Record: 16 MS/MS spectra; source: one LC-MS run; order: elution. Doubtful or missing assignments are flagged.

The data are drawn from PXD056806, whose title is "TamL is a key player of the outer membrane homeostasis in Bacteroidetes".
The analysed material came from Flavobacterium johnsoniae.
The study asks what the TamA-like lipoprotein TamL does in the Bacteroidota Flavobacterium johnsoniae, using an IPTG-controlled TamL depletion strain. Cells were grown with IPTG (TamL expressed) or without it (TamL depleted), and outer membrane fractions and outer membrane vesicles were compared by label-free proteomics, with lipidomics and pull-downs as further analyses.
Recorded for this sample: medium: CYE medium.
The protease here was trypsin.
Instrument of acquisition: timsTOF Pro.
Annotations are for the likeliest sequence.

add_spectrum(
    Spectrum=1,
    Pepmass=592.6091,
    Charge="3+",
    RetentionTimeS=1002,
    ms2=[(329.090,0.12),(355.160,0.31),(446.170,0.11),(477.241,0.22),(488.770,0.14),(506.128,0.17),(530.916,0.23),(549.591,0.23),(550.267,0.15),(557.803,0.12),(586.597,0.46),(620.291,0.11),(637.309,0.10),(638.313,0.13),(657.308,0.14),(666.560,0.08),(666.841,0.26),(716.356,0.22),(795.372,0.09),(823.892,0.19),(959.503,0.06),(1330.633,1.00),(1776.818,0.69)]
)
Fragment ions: b3-H2O at 329.09, b4 at 446.17, y12 3+ at 477.24, y8 2+ at 488.77, y14 3+ at 549.59, prec-H2O 3+ at 586.60, y10 2+ at 637.31, y11-NH3 2+ at 657.31, y13 2+ at 795.37, y14 2+ at 823.89, y8-NH3 at 959.50, y11 at 1330.63
What it could be:
1) EGC[Carbamidomethyl]VGC[Carbamidomethyl]HSQSVRPFR (90%)
Calculated monoisotopic mass: 1774.7992 Da | Matched intensity: 54% | Measured neutral mass: 1774.805 Da

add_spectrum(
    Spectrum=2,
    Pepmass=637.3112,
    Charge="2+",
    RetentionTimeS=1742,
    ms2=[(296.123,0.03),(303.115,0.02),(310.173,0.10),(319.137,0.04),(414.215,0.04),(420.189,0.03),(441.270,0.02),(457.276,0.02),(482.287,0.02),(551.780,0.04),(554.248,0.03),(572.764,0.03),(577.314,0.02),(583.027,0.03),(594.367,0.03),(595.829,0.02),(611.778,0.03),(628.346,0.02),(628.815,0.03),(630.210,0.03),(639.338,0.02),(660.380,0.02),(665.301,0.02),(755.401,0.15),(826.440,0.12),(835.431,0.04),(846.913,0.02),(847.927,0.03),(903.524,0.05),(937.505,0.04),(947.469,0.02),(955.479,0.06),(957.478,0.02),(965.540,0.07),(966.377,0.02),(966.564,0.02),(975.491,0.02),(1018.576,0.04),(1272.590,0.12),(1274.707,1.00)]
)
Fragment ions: b3 at 319.14, y4 at 457.28, y10 2+ at 551.78, y7 at 755.40, y8 at 826.44, y9 at 955.48
What it could be:
1) NGFEAPNSPNVK (90%)
Calculated monoisotopic mass: 1272.6099 Da | Matched intensity: 17% | Measured neutral mass: 1272.608 Da

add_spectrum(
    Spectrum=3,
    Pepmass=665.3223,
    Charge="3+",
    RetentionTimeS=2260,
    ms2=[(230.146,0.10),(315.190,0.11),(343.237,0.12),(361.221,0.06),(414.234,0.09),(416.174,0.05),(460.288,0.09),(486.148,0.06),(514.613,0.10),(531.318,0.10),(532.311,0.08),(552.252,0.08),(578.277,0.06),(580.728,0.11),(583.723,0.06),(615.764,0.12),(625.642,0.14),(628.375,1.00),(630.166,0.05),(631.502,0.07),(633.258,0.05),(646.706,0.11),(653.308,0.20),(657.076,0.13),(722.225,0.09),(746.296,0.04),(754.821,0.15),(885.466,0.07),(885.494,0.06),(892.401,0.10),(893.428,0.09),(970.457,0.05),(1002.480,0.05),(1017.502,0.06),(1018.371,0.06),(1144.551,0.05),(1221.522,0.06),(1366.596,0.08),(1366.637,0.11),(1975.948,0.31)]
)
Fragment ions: b2 at 230.15, b3 at 343.24, y3 at 361.22, y4 at 460.29, y5 at 531.32, y6 at 628.38, b13 2+ at 633.26, b14 at 1366.60
What it could be:
1) TKLGSTDMGSDDGTPAVSVR (90%)
Calculated monoisotopic mass: 1992.9422 Da | Matched intensity: 35% | Measured neutral mass: 1992.945 Da

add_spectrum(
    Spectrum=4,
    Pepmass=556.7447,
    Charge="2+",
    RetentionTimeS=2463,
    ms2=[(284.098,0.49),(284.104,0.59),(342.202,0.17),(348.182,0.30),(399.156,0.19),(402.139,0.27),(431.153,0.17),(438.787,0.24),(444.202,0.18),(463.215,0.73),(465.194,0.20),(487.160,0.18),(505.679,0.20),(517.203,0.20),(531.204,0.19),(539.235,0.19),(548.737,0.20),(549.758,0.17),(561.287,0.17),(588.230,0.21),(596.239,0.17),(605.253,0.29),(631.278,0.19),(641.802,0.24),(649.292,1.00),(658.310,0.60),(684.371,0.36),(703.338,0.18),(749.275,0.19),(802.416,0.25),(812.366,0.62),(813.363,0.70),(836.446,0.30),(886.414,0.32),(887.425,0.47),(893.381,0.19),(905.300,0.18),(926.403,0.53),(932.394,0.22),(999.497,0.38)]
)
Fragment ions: b2-NH3 at 284.10, y3 at 348.18, y4 at 463.22, y5-H2O at 631.28, y5 at 649.29, y6 at 812.37, y7 at 926.40
What it could be:
1) WNYWDSNK (99%)
Calculated monoisotopic mass: 1111.4723 Da | Matched intensity: 31% | Measured neutral mass: 1111.475 Da
Apparently also in the isolation window: LIDIYSSSSK [z=2] - b3 at 342.20, y6 at 658.31, y8 at 886.41, y9 at 999.50

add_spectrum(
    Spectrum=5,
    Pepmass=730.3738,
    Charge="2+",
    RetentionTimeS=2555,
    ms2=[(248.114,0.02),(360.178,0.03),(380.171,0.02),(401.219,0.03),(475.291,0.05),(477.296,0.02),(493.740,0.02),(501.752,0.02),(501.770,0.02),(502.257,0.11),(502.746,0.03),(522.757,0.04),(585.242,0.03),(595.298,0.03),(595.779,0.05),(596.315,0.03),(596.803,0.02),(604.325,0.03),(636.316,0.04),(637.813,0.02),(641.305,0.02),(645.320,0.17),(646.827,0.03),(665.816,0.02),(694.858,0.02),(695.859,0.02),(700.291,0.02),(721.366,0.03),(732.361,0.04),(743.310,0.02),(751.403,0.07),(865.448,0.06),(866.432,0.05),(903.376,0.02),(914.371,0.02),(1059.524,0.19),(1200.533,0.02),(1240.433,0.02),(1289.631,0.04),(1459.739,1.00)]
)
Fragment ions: b4 at 401.22, y4 at 475.29, y8 2+ at 501.75, b6 at 595.30, y10 2+ at 595.78, y5 at 604.33, y11-H2O 2+ at 636.32, y11 2+ at 645.32, y12 2+ at 694.86, prec-H2O 2+ at 721.37, y6 at 751.40, y7 at 865.45, y9 at 1059.52, b11 at 1200.53, y11 at 1289.63, prec at 1459.74
What it could be:
1) AVVMGHNFESQLK (99%)
Calculated monoisotopic mass: 1458.7289 Da | Matched intensity: 73% | Measured neutral mass: 1458.733 Da

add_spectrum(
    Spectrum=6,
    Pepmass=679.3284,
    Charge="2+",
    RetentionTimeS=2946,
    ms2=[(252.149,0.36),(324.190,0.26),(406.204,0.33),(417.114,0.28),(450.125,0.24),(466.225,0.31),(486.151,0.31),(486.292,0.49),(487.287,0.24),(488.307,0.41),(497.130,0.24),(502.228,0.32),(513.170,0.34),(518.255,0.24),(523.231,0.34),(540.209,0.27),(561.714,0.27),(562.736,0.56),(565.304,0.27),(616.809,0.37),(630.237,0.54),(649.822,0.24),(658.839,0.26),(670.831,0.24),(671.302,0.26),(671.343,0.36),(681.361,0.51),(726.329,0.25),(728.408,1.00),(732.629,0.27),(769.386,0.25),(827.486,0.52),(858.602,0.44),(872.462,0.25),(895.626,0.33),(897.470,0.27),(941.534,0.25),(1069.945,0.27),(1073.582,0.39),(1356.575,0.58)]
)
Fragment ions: y4 at 486.29, b6 at 630.24, y7 at 827.49, y8 at 941.53
What it could be:
1) DDEGNVLEPEIK (90%)
Calculated monoisotopic mass: 1356.6409 Da | Matched intensity: 13% | Measured neutral mass: 1356.642 Da

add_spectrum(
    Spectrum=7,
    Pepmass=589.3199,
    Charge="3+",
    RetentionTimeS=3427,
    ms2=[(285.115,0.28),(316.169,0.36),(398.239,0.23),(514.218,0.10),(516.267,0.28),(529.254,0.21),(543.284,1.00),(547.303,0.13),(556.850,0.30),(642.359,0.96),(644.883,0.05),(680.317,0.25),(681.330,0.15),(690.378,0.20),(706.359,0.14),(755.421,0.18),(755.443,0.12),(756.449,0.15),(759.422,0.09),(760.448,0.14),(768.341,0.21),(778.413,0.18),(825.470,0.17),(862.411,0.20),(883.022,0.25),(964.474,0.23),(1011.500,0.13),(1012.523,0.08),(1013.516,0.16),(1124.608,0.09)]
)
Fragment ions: b5 at 543.28, b6 at 642.36, y7 at 690.38, b7 at 755.44, y10 at 1011.50, y11 at 1124.61
What it could be:
1) RLSADVISFSAAQSSVK (90%)
Calculated monoisotopic mass: 1764.9370 Da | Matched intensity: 36% | Measured neutral mass: 1764.938 Da

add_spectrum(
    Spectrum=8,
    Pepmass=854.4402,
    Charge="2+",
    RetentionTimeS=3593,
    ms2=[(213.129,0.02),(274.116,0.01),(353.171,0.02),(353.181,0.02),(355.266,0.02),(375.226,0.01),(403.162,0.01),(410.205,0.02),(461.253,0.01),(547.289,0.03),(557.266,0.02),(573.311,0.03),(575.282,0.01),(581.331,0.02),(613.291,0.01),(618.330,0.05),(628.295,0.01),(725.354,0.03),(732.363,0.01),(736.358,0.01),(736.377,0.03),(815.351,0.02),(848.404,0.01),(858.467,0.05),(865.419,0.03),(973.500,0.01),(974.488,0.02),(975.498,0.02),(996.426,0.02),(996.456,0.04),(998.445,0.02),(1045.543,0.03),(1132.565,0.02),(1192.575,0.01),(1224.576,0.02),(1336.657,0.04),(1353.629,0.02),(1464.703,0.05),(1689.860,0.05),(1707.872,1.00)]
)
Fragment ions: b3 at 355.27, y5 at 573.31, b5-H2O at 581.33, y6 at 736.38, y7-NH3 at 848.40, y7 at 865.42, y8 at 996.46, b10 at 1192.58, y10 at 1224.58, y11 at 1353.63, prec at 1707.87
What it could be:
1) KIIEDIMEYGNVQR (90%)
Calculated monoisotopic mass: 1706.8662 Da | Matched intensity: 66% | Measured neutral mass: 1706.866 Da
Apparently also in the isolation window: EIQGFSADQINQLDK [z=2] - y3 at 375.23, b5 at 575.28, y7 at 858.47, y8 at 973.50

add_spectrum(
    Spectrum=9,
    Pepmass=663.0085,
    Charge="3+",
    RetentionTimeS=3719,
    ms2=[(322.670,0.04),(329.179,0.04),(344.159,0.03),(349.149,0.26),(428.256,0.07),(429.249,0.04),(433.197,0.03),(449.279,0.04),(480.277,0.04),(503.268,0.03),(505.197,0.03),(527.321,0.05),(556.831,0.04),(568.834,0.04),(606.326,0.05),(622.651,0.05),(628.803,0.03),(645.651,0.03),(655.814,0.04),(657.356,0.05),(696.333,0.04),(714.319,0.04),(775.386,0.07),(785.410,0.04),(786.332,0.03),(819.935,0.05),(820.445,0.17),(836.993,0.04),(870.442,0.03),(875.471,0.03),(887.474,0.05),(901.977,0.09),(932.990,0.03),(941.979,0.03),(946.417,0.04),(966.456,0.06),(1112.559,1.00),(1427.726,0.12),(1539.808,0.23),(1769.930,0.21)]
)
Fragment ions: internal LTN at 329.18, b3 at 349.15, y4 at 480.28, y10 2+ at 606.33, y14 2+ at 819.94, b8 at 875.47, y9 at 1112.56, y13 at 1539.81
What it could be:
1) NAYVLTNVPEDYKGLYK (90%)
Calculated monoisotopic mass: 1986.0098 Da | Matched intensity: 49% | Measured neutral mass: 1986.004 Da

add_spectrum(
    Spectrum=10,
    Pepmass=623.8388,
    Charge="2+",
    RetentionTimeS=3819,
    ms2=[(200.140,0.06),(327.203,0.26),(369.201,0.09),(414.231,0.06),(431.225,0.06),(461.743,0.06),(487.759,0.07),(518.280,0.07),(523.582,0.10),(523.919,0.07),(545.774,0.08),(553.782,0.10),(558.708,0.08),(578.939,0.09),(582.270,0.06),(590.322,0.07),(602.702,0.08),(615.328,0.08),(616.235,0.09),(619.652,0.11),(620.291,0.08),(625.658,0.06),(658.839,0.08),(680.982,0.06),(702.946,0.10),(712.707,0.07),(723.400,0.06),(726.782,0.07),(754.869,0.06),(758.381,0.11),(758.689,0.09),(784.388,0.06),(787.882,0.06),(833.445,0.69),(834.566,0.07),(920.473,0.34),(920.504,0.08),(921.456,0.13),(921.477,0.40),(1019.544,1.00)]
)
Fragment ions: a2 at 200.14, b3 at 327.20, b4 at 414.23, prec-NH3 2+ at 615.33, y7 at 833.45, y8 at 920.47, y9 at 1019.54
What it could be:
1) NLVSPFVVDEK (90%)
Calculated monoisotopic mass: 1245.6605 Da | Matched intensity: 46% | Measured neutral mass: 1245.663 Da

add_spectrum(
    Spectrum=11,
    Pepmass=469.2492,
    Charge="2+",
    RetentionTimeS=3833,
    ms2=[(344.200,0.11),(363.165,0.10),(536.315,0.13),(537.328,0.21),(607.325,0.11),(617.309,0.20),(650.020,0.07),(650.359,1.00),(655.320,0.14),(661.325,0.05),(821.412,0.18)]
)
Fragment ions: internal NFT at 363.17, y4 at 536.32, y5 at 650.36
What it could be:
1) TWNFTLR (90%)
Calculated monoisotopic mass: 936.4818 Da | Matched intensity: 54% | Measured neutral mass: 936.484 Da

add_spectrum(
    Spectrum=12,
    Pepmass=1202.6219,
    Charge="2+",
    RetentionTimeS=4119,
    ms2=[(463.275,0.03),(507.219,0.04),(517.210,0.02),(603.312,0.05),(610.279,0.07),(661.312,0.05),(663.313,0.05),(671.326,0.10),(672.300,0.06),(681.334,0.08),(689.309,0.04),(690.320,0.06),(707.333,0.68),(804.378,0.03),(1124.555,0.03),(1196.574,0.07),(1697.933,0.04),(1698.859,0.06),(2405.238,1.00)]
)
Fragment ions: b5 at 507.22, b7-NH3 at 690.32, b7 at 707.33, b8 at 804.38, y17 at 1697.93
What it could be:
1) ANGYTTVPPQNSAEVSTLIGGTVK (60%)
Measured neutral mass: 2403.229 Da

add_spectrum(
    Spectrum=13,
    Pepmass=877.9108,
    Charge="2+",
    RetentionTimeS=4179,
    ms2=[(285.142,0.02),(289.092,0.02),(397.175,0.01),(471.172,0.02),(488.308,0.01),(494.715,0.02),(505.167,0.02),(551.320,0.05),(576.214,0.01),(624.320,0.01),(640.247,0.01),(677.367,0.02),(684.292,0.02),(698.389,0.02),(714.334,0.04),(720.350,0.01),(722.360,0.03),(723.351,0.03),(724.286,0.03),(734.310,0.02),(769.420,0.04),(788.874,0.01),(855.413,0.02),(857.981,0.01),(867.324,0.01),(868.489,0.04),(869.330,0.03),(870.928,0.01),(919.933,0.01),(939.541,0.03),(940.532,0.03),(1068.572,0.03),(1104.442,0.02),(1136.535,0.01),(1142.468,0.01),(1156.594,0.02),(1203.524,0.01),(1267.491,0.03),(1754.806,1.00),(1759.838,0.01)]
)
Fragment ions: b3 at 471.17, y4 at 551.32, y5 at 698.39, y12 2+ at 722.36, y6 at 769.42, y7 at 868.49, b7-NH3 at 869.33, y8 at 939.54, y9 at 1068.57, b10 at 1203.52
What it could be:
1) YFC[Carbamidomethyl]QSEAVAFYLQK picked at isotope +1 (90%)
Calculated monoisotopic mass: 1752.8181 Da | Matched intensity: 16% | Measured neutral mass: 1753.807 Da (M+1 peak)

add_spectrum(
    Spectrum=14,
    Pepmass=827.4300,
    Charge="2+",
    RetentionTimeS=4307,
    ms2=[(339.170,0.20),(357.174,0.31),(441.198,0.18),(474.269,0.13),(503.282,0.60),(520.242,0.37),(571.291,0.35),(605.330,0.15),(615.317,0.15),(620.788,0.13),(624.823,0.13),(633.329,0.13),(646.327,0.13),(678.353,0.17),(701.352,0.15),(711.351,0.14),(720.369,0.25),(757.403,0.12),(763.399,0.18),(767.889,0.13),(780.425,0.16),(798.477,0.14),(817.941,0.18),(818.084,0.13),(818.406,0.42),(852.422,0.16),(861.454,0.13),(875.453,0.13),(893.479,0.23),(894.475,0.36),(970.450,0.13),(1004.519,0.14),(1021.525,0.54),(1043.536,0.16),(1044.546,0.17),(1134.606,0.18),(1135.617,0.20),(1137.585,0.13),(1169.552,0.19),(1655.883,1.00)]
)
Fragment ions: b3-H2O at 339.17, b3 at 357.17, y4 at 503.28, b4 at 520.24, a5 at 605.33, b5-H2O at 615.32, b5 at 633.33, prec-H2O 2+ at 818.41, y7-H2O at 875.45, y7 at 893.48, y8-NH3 at 1004.52, y8 at 1021.53, y9 at 1134.61, y9 iso1 at 1135.62
What it could be:
1) EINYIQNYIDLQK (90%)
Calculated monoisotopic mass: 1652.8410 Da | Matched intensity: 42% | Measured neutral mass: 1652.845 Da

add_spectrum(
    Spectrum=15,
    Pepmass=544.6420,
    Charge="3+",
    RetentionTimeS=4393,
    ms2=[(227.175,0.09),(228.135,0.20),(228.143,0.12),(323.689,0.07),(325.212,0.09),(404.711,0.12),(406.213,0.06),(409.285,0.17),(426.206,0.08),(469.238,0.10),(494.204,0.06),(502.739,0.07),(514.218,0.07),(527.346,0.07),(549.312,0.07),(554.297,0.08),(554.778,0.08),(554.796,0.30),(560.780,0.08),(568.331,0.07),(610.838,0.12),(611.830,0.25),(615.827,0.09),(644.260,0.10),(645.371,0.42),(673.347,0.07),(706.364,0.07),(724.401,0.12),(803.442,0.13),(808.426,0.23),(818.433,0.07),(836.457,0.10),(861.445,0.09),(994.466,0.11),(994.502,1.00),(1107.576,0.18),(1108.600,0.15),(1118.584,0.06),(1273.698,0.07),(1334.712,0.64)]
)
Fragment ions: internal LL at 227.18, internal LN at 228.14, internal YGGK at 406.21, y8 2+ at 469.24, y10 2+ at 554.30, y11 2+ at 610.84, y6 at 645.37, y13 2+ at 724.40, y7 at 808.43, y9 at 994.50, y10 at 1107.58, y12 at 1334.71
What it could be:
1) ALLNLLGEYGGKIDR (99%)
Calculated monoisotopic mass: 1630.9043 Da | Matched intensity: 53% | Measured neutral mass: 1630.904 Da

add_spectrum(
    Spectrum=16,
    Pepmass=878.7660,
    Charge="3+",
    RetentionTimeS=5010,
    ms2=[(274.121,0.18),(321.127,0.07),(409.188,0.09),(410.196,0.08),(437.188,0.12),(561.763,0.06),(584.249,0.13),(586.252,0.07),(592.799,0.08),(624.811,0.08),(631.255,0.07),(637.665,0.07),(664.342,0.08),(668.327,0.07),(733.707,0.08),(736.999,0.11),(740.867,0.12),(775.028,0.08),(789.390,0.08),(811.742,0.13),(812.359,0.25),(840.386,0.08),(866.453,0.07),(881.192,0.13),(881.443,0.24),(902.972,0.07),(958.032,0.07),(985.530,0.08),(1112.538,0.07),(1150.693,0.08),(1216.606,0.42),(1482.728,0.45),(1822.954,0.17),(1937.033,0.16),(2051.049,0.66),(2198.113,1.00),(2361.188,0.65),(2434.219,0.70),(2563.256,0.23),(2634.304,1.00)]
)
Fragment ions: b3 at 274.12, a4 at 409.19, b4 at 437.19, b5 at 584.25, y12 2+ at 624.81, y13 2+ at 668.33, y15-H2O 2+ at 789.39, b7 at 812.36, y17-H2O 2+ at 902.97, y22 2+ at 1216.61, y14 at 1482.73, y17 at 1822.95, y19 at 2051.05, y20 at 2198.11, y21 at 2361.19, y23 at 2563.26, prec at 2634.30
What it could be:
1) AMAYFDLINLFSKPFNPATSGSDK (90%)
Calculated monoisotopic mass: 2633.2836 Da | Matched intensity: 67% | Measured neutral mass: 2633.276 Da